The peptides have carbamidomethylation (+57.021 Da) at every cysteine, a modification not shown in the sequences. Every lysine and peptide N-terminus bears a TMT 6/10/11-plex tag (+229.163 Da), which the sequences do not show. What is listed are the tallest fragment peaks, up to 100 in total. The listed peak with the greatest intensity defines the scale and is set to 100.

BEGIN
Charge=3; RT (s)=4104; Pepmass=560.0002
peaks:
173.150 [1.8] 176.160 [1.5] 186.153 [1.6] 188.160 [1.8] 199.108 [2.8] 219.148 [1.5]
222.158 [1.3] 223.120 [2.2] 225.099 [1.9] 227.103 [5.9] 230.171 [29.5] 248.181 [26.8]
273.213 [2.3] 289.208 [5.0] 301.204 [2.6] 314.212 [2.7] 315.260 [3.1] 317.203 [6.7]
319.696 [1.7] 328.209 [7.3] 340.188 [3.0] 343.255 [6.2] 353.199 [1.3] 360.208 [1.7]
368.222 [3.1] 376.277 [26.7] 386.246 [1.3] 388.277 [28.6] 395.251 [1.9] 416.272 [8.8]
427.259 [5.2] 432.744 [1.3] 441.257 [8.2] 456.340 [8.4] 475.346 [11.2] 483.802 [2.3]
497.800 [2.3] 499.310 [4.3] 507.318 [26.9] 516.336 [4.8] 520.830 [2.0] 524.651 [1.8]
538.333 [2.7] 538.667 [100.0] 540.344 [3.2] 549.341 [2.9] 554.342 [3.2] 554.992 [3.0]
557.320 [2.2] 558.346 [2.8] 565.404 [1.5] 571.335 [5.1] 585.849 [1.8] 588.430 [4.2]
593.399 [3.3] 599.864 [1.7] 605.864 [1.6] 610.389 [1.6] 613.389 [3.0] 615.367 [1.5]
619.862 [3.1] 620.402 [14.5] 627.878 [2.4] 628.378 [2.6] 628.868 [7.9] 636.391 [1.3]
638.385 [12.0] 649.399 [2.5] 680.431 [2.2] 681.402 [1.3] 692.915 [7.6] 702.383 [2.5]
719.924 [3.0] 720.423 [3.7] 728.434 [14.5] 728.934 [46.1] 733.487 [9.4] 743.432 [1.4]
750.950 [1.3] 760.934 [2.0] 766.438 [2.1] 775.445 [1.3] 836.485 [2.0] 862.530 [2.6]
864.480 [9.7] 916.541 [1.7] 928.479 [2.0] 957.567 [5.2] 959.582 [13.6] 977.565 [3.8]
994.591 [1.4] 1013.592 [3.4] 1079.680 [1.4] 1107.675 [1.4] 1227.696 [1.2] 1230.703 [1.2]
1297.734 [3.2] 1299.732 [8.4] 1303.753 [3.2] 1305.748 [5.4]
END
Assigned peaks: {"376.28": "y1 +K", "507.32": "y2 +M", "620.40": "y3 +I", "733.49": "y4 +L", "862.53": "y5 +E", "959.58": "y6 +P", "558.35": "y7^2+ +R", "681.40": "y9^2+ +VM[Oxidation]", "317.20": "b1 +S", "416.27": "b2 +V", "360.21": "b4^2+ +M[Oxidation]R", "549.34": "y7-H2O^2+", "649.40": "y9-CH4SO^2+", "499.31": "b3-CH4SO", "702.38": "b4-NH3", "928.48": "b6-NH3", "994.59": "b7-CH4SO", "1107.68": "b8-CH4SO", "289.21": "a1", "388.28": "a2", "538.67": "precursor-CH4SO^3+", "340.19": "int(PEL)", "230.17": "intact tag"}
Proposed peptides:
1) SVM[Oxidation]RPELIMK (very high, 99%)
Formula: C68[13C]8H134N16[15N]2O19S2
Calculated mass: 1676.9723 Da
Mass error: +3.8 ppm
Bond coverage: 9 of 9
Precursor neutral mass: 1676.979 Da
Peptide ends: one end was not made by the enzyme
Order taken from the database: none

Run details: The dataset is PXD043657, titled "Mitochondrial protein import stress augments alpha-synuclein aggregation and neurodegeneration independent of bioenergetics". The sample derives from Mus musculus. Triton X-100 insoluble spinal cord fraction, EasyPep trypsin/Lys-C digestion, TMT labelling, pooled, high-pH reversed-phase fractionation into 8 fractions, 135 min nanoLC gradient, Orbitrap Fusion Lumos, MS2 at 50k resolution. Recorded for this sample: material: spinal cord, Triton X-100 insoluble fraction; extract: 0.5% Triton X-100 insoluble fraction. Protease: trypsin. What were the spectra measured on? Orbitrap Fusion Lumos.